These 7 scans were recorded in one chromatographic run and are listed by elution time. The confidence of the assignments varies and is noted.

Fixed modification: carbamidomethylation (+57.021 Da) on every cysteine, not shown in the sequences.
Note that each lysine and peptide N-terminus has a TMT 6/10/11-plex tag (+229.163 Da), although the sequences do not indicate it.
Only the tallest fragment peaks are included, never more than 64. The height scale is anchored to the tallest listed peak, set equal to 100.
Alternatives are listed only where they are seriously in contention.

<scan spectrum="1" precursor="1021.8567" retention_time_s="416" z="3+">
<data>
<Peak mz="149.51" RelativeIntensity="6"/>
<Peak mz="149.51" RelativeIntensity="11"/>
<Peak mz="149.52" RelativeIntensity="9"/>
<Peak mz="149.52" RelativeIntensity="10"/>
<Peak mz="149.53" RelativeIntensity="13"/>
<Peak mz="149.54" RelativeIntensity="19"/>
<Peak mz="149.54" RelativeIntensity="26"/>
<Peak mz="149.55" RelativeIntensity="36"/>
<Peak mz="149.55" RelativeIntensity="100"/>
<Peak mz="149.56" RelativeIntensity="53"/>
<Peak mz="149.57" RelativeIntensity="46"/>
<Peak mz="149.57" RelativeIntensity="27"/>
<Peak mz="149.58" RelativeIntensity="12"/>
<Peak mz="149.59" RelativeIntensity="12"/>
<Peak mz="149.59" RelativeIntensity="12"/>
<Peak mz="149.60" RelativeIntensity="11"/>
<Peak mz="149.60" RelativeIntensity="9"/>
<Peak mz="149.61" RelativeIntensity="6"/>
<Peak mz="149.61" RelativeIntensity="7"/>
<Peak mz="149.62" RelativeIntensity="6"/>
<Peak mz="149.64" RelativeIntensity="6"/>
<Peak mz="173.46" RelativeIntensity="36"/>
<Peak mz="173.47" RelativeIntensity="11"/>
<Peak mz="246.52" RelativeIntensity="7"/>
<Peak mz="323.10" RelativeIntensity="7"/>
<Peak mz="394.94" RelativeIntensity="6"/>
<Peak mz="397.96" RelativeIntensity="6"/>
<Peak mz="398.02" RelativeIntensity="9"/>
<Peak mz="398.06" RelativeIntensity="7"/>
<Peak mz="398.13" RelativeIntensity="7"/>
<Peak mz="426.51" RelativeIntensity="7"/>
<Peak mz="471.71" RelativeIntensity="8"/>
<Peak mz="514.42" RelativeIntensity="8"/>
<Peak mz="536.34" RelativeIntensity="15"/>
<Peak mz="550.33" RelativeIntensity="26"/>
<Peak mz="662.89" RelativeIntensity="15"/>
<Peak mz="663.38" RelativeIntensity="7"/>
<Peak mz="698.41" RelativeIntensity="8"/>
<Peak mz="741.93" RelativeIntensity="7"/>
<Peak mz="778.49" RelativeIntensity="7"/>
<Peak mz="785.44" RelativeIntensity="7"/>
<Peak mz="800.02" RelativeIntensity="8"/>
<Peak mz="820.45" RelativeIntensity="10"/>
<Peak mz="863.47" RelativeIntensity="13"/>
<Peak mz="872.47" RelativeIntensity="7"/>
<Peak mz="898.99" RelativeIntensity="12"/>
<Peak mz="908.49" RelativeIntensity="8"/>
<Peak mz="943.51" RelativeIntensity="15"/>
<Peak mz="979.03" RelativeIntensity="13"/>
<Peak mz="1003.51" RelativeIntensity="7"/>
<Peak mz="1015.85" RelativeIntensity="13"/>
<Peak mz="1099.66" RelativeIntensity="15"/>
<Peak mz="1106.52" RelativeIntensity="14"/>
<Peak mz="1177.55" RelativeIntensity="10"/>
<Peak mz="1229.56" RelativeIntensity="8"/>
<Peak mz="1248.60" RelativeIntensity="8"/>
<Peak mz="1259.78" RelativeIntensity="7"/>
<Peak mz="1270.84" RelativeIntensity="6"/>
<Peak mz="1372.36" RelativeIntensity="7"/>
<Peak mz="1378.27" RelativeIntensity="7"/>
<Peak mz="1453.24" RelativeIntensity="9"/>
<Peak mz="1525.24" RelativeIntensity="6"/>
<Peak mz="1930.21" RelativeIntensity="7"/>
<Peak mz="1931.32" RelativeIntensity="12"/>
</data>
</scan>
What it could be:
1. QKQQQPQASSSSAAAGSSSSAAQQQR via the M+1 peak, probability 0.90
Protein's organism: Chaetomium thermophilum | Precursor neutral mass: 3062.548 Da (M+1 peak)
Marked peaks: 1106.52 is y11 | 1177.55 is y12 | 1248.60 is y13 | 1099.66 is b5 | 550.33 is b5++ | 662.89 is b7++ | 698.41 is b8++ | 741.93 is b9++ | 785.44 is b10++ | 872.47 is b12++ | 943.51 is b14++ | 979.03 is b15++ | 820.45 is b11-NH3++ | 863.47 is b12-H2O++ | 898.99 is b13-H2O++ | 1015.85 is prec-NH3+++

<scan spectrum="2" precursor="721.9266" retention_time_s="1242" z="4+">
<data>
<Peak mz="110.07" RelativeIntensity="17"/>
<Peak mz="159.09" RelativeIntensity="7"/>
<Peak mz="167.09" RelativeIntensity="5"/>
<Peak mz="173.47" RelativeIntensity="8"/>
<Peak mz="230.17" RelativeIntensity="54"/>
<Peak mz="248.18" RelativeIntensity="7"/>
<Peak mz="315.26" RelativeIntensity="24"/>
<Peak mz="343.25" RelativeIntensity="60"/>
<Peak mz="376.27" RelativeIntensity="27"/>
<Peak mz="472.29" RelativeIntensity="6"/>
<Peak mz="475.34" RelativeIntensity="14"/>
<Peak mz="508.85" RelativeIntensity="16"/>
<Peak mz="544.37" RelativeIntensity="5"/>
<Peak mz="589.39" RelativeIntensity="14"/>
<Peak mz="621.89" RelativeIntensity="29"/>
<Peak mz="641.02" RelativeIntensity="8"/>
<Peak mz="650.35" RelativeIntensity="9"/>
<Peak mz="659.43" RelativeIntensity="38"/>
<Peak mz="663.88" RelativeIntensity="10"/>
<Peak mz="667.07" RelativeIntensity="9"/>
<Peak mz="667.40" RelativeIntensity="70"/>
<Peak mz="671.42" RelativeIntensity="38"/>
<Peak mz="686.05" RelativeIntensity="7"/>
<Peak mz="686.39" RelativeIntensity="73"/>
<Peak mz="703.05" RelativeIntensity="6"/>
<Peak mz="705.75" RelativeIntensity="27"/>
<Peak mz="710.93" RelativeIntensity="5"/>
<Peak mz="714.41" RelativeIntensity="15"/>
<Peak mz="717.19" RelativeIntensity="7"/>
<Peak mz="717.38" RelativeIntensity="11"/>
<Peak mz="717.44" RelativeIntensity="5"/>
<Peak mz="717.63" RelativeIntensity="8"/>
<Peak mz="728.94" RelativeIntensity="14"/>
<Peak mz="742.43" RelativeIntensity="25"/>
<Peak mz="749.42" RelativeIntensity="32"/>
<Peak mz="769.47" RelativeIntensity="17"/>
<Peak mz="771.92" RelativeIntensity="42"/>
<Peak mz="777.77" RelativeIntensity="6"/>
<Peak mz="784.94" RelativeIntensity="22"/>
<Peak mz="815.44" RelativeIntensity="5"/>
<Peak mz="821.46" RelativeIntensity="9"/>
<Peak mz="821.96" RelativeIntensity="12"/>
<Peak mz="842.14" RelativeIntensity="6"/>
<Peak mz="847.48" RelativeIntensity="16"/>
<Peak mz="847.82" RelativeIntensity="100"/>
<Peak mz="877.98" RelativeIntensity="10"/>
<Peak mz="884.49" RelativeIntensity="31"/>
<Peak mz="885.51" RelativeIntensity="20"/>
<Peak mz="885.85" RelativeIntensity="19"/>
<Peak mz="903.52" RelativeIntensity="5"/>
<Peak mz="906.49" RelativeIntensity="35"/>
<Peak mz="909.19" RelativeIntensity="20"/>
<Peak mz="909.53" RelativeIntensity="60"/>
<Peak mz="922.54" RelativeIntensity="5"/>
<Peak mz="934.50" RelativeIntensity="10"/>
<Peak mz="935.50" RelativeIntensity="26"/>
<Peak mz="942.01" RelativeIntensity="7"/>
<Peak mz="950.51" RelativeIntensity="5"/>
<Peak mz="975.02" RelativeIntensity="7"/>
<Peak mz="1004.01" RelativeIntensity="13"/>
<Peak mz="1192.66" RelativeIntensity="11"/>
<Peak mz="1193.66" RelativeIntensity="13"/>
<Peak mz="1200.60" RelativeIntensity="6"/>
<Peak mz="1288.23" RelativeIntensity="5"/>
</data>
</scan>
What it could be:
1. LPITDDAKDDVPEKPSVK via the M+1 peak, probability 0.99
Protein's organism: Chaetomium thermophilum | Precursor neutral mass: 2883.677 Da (M+1 peak)
Marked peaks: 376.27 is y1 | 475.34 is y2 | 659.43 is y4 | 508.85 is y5++ | 621.89 is y7++ | 671.42 is y8++ | 728.94 is y9++ | 667.40 is y12+++ | 705.75 is y13+++ | 777.77 is y15+++ | 847.82 is y17+++ | 343.25 is b1 | 769.47 is b5 | 884.49 is b6 | 714.41 is b9++ | 771.92 is b10++ | 821.46 is b11++ | 934.50 is b13++ | 742.43 is b14+++ | 544.37 is y3-H2O | 315.26 is a1 | 230.17 is whole tag | 821.96 is b11++ 13C

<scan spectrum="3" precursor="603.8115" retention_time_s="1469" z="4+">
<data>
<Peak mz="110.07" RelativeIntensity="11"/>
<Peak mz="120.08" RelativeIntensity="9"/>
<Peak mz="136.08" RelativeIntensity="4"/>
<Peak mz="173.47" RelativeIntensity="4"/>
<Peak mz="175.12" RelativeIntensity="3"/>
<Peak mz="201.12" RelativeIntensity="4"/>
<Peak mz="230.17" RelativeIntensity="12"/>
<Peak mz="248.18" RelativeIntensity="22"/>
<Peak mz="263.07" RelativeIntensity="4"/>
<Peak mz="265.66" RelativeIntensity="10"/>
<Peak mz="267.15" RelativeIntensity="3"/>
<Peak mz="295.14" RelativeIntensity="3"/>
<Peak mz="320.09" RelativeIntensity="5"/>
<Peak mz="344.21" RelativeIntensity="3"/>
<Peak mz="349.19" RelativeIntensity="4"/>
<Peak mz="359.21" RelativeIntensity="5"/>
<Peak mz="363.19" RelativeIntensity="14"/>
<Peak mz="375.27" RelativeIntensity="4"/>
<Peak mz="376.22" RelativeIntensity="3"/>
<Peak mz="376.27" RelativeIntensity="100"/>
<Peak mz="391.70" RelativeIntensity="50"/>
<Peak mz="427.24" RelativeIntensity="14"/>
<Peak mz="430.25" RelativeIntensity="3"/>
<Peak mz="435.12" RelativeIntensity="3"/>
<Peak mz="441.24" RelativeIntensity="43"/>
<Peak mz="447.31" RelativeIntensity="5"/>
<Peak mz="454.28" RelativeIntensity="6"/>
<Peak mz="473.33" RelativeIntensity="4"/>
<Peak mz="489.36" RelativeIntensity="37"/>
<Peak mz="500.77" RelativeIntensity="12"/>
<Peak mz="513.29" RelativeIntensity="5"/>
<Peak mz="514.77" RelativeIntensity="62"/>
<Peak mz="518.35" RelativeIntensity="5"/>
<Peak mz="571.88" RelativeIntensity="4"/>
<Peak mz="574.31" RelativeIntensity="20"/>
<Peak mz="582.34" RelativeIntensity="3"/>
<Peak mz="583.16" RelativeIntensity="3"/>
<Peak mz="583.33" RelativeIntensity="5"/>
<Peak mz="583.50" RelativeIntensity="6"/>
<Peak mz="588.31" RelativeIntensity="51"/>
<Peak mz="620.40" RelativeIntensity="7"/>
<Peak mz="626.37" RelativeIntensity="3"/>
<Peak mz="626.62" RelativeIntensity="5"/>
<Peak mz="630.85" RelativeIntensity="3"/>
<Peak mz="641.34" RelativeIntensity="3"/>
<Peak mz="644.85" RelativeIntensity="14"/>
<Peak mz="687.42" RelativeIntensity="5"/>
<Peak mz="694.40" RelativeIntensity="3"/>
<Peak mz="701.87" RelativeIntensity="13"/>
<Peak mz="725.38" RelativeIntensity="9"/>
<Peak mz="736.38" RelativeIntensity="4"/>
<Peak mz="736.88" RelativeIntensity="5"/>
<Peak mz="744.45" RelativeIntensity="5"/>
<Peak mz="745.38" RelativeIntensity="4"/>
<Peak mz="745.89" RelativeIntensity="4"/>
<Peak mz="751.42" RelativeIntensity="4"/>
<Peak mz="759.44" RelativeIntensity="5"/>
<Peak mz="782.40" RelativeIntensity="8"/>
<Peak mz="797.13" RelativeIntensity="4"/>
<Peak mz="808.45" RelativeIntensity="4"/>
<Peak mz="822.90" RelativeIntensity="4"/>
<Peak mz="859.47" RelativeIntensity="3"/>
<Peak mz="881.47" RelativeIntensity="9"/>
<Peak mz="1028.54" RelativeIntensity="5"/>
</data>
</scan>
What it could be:
1. ETGAHGVFFLNSN(deam)GM(ox)DIK, probability 0.95
Protein's organism: Chaetomium thermophilum | Precursor neutral mass: 2411.217 Da
Marked peaks: 376.27 is y1 | 489.36 is y2 | 751.42 is y4 | 808.45 is y5 | 359.21 is b1 | 725.38 is b5 | 363.19 is b5++ | 782.40 is b6 | 391.70 is b6++ | 881.47 is b7 | 441.24 is b7++ | 1028.54 is b8 | 514.77 is b8++ | 644.85 is b10++ | 701.87 is b11++ | 745.38 is b12++ | 687.42 is y4-CH4SO | 744.45 is y5-CH4SO | 859.47 is y6-CH4SO | 736.38 is b12-H2O++ | 822.90 is b14-NH3++ | 263.07 is M(ox)D internal | 267.15 is FF-CO internal | 295.14 is FF internal | 320.09 is N(deam)GM(ox) internal | 435.12 is N(deam)GM(ox)D internal | 110.07 is immonium H | 120.08 is immonium F | 230.17 is whole tag | 736.88 is b12-H2O++ 13C | 745.89 is b12++ 13C

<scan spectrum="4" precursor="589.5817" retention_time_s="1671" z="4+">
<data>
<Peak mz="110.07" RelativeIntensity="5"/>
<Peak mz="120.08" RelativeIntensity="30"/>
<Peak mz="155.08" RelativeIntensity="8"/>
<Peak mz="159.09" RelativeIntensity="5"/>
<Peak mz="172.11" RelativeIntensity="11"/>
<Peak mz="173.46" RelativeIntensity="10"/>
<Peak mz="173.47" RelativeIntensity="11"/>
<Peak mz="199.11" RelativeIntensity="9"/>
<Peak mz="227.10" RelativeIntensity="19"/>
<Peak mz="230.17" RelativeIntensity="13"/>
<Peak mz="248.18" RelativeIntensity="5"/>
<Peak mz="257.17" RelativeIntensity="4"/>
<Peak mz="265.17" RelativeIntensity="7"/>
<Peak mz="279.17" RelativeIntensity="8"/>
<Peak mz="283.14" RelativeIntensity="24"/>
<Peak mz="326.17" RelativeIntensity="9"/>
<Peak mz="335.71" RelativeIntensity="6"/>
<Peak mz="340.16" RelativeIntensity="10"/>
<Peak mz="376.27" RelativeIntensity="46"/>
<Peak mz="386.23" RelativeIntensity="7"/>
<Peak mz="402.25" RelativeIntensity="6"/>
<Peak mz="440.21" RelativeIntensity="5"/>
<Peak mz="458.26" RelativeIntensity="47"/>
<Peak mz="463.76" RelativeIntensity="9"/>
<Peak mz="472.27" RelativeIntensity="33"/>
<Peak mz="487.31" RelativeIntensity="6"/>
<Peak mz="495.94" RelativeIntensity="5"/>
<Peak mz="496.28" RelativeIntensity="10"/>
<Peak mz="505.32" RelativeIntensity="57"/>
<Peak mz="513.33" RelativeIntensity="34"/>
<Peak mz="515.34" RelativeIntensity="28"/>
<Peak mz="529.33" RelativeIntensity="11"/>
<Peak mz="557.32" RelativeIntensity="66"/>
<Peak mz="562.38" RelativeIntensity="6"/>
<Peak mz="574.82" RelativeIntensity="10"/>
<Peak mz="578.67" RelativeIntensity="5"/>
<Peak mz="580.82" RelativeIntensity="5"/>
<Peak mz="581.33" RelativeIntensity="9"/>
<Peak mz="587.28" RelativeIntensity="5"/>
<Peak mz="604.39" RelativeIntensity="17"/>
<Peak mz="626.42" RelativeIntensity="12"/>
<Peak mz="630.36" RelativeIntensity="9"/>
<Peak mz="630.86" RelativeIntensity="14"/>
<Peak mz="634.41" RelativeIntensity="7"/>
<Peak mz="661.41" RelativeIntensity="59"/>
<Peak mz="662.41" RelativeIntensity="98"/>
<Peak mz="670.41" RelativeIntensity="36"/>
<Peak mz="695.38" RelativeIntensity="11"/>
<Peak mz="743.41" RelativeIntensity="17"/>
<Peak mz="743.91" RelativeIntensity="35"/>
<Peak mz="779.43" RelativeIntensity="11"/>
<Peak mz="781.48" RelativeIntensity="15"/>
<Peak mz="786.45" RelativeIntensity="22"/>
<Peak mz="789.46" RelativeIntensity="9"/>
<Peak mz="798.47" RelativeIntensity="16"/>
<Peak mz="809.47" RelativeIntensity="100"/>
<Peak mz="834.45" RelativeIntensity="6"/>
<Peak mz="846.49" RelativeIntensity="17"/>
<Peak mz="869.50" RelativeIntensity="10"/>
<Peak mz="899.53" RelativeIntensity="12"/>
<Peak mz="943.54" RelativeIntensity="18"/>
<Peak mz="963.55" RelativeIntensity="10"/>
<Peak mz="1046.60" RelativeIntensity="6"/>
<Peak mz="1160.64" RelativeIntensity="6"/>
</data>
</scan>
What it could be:
1. NNVIQAPEVNFLCIHK via the M+1 peak, probability 0.99
Protein's organism: Chaetomium thermophilum | Precursor neutral mass: 2354.298 Da (M+1 peak)
Marked peaks: 376.27 is y1 | 513.33 is y2 | 257.17 is y2++ | 626.42 is y3 | 786.45 is y4 | 899.53 is y5 | 1046.60 is y6 | 1160.64 is y7 | 580.82 is y7++ | 630.36 is y8++ | 743.41 is y10++ | 495.94 is y10+++ | 458.26 is b2 | 557.32 is b3 | 670.41 is b4 | 798.47 is b5 | 869.50 is b6 | 529.33 is a3 | 326.17 is PEV internal | 440.21 is PEVN internal | 587.28 is PEVNF internal | 110.07 is immonium H | 120.08 is immonium F | 230.17 is whole tag | 496.28 is y10+++ 13C | 581.33 is y7++ 13C | 630.86 is y8++ 13C | 743.91 is y10++ 13C

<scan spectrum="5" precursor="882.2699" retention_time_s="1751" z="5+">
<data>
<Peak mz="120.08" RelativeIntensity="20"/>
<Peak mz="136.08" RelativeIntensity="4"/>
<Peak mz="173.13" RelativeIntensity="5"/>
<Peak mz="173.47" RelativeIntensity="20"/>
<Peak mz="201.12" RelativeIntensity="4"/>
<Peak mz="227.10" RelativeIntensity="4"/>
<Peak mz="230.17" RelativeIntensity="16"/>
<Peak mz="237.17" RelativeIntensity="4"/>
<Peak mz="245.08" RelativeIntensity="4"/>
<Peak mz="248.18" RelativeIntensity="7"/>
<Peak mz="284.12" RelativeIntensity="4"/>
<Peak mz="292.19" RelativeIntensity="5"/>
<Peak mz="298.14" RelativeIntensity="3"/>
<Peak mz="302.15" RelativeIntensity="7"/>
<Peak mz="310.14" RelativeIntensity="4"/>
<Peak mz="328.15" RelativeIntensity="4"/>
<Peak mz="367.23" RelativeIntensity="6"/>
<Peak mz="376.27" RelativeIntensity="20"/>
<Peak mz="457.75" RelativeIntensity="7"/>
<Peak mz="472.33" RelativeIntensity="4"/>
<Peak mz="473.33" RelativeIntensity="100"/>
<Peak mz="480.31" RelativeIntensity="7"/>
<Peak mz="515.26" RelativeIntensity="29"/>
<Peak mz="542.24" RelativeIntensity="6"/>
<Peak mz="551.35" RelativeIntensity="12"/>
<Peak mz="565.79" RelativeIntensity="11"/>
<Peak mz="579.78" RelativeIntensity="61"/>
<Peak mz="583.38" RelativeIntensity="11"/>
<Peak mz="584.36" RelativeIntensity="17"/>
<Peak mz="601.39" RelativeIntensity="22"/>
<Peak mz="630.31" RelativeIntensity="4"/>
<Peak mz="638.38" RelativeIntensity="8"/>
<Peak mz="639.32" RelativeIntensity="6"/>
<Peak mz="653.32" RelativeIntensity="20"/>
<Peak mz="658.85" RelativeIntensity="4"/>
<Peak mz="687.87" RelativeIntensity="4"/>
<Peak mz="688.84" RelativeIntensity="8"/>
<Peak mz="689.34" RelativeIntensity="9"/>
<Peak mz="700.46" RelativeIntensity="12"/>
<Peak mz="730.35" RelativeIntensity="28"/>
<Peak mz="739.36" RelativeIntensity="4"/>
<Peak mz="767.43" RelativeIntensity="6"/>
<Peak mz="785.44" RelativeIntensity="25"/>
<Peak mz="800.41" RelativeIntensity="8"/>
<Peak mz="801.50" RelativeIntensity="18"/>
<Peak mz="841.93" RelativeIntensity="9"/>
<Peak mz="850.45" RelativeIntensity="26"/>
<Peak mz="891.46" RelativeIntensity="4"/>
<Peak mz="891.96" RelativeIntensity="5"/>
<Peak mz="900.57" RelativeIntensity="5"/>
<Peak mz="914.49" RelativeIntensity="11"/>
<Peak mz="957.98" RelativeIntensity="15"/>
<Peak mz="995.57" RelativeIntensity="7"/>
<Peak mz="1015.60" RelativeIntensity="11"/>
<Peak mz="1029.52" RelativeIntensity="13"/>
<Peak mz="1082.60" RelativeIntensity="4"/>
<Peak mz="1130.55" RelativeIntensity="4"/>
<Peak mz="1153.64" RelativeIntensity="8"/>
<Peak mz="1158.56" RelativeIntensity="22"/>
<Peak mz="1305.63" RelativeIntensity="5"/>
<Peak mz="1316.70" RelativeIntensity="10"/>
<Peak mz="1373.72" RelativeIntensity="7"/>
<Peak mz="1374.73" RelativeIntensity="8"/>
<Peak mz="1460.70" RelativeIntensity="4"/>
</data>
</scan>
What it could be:
1. HIASFEDEFATLPGDASKPISAYGPETVDVTVQPK via the M+3 peak, probability 0.99
Protein's organism: Chaetomium thermophilum | Precursor neutral mass: 4406.313 Da (M+3 peak)
Marked peaks: 376.27 is y1 | 473.33 is y2 | 237.17 is y2++ | 601.39 is y3 | 700.46 is y4 | 801.50 is y5 | 900.57 is y6 | 1015.60 is y7 | 367.23 is b1 | 480.31 is b2 | 551.35 is b3 | 638.38 is b4 | 914.49 is b6 | 457.75 is b6++ | 1029.52 is b7 | 515.26 is b7++ | 1158.56 is b8 | 579.78 is b8++ | 1305.63 is b9 | 653.32 is b9++ | 688.84 is b10++ | 739.36 is b11++ | 891.46 is b21+++ | 583.38 is y3-H2O | 584.36 is y3-NH3 | 730.35 is b11-H2O++ | 173.13 is IS-CO internal | 201.12 is IS internal | 227.10 is PE internal | 245.08 is ED internal | 284.12 is GPE internal | 310.14 is PET-H2O internal | 328.15 is PET internal | 542.24 is PETVD internal | 785.44 is PGDASK internal | 120.08 is immonium F | 136.08 is immonium Y | 230.17 is whole tag | 689.34 is b10++ 13C

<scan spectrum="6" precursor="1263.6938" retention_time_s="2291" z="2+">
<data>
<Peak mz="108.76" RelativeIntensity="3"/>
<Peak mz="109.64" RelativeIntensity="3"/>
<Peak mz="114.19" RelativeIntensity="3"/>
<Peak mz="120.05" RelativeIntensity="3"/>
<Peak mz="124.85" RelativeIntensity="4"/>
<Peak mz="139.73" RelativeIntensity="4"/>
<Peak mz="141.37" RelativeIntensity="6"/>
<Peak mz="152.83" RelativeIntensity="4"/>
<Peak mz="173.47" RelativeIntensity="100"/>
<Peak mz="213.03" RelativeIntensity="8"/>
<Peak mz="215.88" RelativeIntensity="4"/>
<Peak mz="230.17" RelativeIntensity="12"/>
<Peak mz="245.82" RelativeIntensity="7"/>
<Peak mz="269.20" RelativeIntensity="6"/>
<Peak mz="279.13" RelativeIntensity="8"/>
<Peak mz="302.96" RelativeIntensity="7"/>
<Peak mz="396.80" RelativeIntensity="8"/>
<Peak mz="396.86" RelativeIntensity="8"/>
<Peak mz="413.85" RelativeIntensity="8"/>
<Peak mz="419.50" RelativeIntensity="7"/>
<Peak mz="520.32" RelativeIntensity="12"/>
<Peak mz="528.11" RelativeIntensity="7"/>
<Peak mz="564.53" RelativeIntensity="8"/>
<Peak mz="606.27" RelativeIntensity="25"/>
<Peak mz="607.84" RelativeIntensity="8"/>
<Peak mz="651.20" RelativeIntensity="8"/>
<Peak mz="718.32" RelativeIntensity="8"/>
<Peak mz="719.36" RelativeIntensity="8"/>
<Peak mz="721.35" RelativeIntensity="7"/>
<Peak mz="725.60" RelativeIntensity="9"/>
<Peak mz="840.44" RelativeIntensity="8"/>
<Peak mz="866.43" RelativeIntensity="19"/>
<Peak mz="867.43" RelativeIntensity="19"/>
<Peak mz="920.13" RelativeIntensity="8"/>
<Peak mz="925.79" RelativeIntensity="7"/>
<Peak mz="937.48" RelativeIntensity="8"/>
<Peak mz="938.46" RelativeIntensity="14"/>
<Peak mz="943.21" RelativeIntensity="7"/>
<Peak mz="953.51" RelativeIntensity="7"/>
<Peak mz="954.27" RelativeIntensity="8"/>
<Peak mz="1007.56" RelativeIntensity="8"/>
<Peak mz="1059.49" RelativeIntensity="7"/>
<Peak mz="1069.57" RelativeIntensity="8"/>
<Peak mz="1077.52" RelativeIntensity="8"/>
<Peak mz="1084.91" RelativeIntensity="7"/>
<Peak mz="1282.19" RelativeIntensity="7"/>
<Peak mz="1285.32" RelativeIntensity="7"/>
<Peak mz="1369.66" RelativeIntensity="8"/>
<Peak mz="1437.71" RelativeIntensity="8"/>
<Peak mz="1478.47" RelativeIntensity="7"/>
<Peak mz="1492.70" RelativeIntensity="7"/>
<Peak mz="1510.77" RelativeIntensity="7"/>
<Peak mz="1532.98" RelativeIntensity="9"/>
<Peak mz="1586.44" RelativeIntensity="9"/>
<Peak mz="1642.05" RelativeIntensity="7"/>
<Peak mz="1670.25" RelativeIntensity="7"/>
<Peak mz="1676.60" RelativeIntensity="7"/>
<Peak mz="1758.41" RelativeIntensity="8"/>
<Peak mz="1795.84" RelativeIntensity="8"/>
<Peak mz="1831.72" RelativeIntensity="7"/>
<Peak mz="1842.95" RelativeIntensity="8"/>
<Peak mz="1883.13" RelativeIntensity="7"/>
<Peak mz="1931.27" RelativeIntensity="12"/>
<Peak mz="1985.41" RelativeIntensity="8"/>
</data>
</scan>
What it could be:
1. CTDIFAPGLSILSTWIGSK via the M+2 peak, probability 0.75
Precursor neutral mass: 2525.373 Da (M+2 peak)
Marked peaks: 520.32 is y3 | 1007.56 is y7 | 606.27 is b3 | 719.36 is b4 | 866.43 is b5 | 937.48 is b6 | 230.17 is whole tag | 867.43 is b5 13C

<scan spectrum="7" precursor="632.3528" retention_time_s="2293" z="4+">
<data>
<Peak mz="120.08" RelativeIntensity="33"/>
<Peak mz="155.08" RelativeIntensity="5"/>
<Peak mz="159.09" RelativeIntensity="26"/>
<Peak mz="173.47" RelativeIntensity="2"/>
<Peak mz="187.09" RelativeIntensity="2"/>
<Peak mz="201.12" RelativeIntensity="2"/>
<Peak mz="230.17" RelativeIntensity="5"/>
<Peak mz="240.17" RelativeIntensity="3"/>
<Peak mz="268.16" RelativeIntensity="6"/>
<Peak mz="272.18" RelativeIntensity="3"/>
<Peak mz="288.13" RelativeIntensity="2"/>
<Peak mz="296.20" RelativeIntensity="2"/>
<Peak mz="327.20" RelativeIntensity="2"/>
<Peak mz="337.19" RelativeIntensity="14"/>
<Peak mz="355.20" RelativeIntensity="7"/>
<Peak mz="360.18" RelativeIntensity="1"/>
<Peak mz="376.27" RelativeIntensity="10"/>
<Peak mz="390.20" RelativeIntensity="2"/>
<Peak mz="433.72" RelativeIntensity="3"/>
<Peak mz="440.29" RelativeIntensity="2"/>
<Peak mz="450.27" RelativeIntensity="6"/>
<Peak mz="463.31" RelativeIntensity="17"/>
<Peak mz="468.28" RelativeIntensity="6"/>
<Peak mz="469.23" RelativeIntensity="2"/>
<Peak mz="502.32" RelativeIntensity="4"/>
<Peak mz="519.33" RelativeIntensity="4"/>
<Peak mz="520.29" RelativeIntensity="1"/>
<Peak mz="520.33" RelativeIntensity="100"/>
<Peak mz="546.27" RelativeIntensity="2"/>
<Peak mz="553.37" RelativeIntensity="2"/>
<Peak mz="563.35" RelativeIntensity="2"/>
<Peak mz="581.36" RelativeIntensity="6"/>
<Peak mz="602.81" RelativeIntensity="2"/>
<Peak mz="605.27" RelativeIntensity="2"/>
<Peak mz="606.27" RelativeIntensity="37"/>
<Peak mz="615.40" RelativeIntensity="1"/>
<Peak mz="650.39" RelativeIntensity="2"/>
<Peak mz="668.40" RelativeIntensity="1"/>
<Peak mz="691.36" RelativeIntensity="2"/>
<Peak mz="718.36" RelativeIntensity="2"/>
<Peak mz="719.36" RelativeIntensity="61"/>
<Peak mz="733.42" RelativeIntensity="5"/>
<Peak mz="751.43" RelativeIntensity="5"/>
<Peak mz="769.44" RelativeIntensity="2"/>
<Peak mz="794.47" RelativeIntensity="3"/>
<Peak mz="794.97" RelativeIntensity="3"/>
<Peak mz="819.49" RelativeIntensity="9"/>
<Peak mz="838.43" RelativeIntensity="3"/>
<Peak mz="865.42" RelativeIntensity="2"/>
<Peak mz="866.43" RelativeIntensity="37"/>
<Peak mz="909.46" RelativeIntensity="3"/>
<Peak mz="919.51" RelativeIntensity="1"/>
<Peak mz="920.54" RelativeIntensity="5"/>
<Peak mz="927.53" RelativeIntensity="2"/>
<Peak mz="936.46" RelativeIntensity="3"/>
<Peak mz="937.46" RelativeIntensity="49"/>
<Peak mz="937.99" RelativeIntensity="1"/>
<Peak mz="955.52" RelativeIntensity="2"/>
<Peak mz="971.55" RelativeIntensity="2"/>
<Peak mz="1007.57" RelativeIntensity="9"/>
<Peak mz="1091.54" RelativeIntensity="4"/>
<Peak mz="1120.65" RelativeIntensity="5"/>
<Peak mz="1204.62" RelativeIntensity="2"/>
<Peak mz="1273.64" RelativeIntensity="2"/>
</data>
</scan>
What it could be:
1. CTDIFAPGLSILSTWIGSK via the M+2 peak, probability 0.99
Protein's organism: Chaetomium thermophilum | Precursor neutral mass: 2525.382 Da (M+2 peak)
Marked peaks: 376.27 is y1 | 463.31 is y2 | 520.33 is y3 | 819.49 is y5 | 920.54 is y6 | 1007.57 is y7 | 1120.65 is y8 | 794.47 is y13++ | 390.20 is b1 | 606.27 is b3 | 719.36 is b4 | 866.43 is b5 | 937.46 is b6 | 1091.54 is b8 | 1204.62 is b9 | 502.32 is y3-H2O | 615.40 is y4-H2O | 1273.64 is b10-H2O | 691.36 is a4 | 838.43 is a5 | 909.46 is a6 | 155.08 is PG internal | 201.12 is LS internal | 268.16 is PGL internal | 288.13 is TW internal | 355.20 is PGLS internal | 468.28 is PGLSI internal | 581.36 is PGLSIL internal | 120.08 is immonium F | 159.09 is immonium W | 230.17 is whole tag | 794.97 is y13++ 13C

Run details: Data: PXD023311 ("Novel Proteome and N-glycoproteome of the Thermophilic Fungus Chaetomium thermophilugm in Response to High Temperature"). The material is from Thermochaetoides thermophila. Recorded for this sample: strain: CGMCC 3.17990; material: mycelium; medium: CCM medium; time: 3 days growth; temperature: 30, 50 and 55 °C mixed in one TMT set; fraction: 18. Protease for the digest: trypsin. Acquired on Q Exactive Plus with HCD.